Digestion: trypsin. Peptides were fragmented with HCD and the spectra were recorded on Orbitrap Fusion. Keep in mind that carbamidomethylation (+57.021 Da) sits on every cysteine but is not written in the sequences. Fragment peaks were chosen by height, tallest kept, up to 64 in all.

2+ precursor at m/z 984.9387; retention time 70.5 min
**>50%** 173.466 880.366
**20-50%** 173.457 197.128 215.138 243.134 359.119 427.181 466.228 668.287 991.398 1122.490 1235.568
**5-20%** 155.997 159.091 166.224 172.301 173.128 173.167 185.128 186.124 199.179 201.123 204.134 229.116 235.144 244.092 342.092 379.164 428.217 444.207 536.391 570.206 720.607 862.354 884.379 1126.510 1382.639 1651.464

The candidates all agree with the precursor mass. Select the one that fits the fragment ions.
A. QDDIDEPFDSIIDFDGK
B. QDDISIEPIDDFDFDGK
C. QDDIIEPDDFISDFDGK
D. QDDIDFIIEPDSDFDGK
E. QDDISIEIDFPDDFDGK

Option D, QDDIDFIIEPDSDFDGK. Totals of matched b and y ions: 5 for A, 5 for B, 5 for C, 9 for D and 4 for E.

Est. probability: 0.99
What each peak is: y8 (880.366) | y10 (1122.490) | IE internal (243.134) | b3 (359.119) | y6 (668.287) | y11 (1235.568) | IE-28 internal (215.138) | y4 (466.228) | y9-18 (991.398) | b3-17 (342.092) | b2 (244.092) | b5-17 (570.206) | y12 (1382.639) | y2 (204.134) | DI-28 internal (201.123) | y8-18 (862.354) | y2-18 (186.124) | DI internal (229.116)